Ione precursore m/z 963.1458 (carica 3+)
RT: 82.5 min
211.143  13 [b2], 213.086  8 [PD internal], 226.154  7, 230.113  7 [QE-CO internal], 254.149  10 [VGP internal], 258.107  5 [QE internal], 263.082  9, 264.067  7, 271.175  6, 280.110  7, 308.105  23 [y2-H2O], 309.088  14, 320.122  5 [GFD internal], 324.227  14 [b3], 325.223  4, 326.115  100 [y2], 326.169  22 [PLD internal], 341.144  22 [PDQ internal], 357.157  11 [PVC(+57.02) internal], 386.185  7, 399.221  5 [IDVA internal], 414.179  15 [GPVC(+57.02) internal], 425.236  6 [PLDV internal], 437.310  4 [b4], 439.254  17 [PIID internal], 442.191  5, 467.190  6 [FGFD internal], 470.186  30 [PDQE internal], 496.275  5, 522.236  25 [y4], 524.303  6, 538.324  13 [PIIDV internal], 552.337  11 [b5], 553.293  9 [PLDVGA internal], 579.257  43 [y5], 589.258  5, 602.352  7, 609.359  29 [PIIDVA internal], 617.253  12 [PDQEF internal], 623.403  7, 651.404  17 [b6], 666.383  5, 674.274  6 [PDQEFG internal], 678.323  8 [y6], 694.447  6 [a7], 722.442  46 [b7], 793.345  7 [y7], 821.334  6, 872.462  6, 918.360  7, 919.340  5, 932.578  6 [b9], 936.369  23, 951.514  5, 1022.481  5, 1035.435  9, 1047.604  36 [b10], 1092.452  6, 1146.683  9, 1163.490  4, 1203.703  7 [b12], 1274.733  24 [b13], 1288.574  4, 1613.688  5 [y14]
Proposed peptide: LPIIDVAPLDVGAPDQEFGFDVGPVC(+57.02)F, 0.99
PTMs: carbamidomethylation on C26 | Chemical formula: C134H199N29O40S | Intensity explained: 77% | Order not shown by the fragments: L1-P2, P8-L9, V11-G12, P14-F20, P24-V25, C26-F27

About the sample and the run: The sample was sourced from Homo sapiens. Recorded for this sample: strain: HCA2-hTert; material: primary fibroblasts; genotype: wild type; treatment: heavy SILAC labeling (13C6 Arg, 13C6 Lys); time: 4 days of labeling; medium: SILAC MEM with 15% dialyzed FBS; setting: confluent quiescent culture; fraction: 6. Precursor fragmentation: HCD.